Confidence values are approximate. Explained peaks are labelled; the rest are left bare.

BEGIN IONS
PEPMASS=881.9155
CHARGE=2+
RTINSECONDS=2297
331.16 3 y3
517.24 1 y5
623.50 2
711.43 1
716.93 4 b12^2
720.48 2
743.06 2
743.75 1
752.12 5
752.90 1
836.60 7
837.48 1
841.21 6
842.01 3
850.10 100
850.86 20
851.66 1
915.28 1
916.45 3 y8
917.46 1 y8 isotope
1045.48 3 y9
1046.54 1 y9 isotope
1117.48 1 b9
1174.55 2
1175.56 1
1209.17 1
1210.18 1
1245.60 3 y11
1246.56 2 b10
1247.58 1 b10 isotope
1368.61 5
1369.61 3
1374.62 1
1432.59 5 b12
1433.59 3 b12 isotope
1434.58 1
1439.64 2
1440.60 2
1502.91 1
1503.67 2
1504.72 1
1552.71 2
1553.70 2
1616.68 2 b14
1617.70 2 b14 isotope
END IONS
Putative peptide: M(ox)IQEAEENREADALK (strong)
Chemical formula: C71H119N21O29S
Error: -2.2 ppm
Share of listed intensity explained: 16%
Bond coverage: 7 of 14
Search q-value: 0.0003
From protein: Chaperone protein DnaK (dnaK, Q49539)
Protein positions: 487-501
Taxon: Mesomycoplasma hyopneumoniae
Measured neutral mass: 1761.816 Da
Residues whose order the peaks leave open: M1-E4, A5-E6, N8-R9, A11-D12, A13-L14

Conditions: Species in the dataset: Mesomycoplasma hyopneumoniae 232 and Mycoplasma feriruminatoris. Washed cell pellets lysed in urea or SDS (FASP) buffer, reduced, alkylated, digested with Lys-C then trypsin, C18 desalted; nanoLC C18 120 min gradient on LTQ-Orbitrap Velos Pro, positive DDA top-20 CID. Protease for the digest: trypsin. The fragmentation method was CID, and the measurements were made on LTQ Orbitrap Velos. Fragment m/z values are accurate only to about 0.5.